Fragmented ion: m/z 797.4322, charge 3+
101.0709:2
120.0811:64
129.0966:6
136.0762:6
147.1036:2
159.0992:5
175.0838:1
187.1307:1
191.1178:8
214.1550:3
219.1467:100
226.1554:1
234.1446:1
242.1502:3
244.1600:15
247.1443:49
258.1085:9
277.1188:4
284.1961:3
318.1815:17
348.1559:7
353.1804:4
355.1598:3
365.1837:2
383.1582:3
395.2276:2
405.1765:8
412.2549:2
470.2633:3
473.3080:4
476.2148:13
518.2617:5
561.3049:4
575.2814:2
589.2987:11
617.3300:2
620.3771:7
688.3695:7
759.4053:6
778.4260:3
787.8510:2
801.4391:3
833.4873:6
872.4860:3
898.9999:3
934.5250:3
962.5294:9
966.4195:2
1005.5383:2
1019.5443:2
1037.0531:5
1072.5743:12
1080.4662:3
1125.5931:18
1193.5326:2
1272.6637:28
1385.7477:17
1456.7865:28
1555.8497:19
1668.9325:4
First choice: FVAFEQIVALFYENVFTKPK (secure, 99%)
PTMs: none
Elemental formula: C118H172N24O29
Monoisotopic mass: 2389.2722 Da
Precursor error: +1.1 ppm
Bond coverage: 13 of 19
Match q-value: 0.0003
Neutral mass: 2389.275 Da
Identified fragments:
473.3080: y4
620.3771: y5
833.4873: y7
962.5294: y8
1125.5931: y9
1272.6637: y10
1385.7477: y11
1456.7865: y12
1555.8497: y13
778.4260: y13++
1668.9325: y14
898.9999: y15++
1037.0531: y17++
1072.5743: y18++
247.1443: b2
318.1815: b3
1005.5383: b9
226.1554: y2-H2O
219.1467: a2
214.1550: int(QI-CO)
242.1502: int(QI)
258.1085: int(EQ)
277.1188: int(FE)
284.1961: int(IVA)
348.1559: int(AFE)
405.1765: int(FEQ)
412.2549: int(QIVA)
470.2633: int(EQIV)
476.2148: int(AFEQ)
518.2617: int(FEQI)
101.0709: imm(Q)
120.0811: imm(F)
136.0762: imm(Y)

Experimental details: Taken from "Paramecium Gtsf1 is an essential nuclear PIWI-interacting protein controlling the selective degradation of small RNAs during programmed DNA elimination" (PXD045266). The sample under study is from Paramecium triaurelia. The sample: strain: 51; material: whole cells; time: about 1.5 h before onset of autogamy; extract: anti-FLAG immunoprecipitation. Proteins were proteolysed with trypsin. The spectra were recorded on LTQ Orbitrap Elite.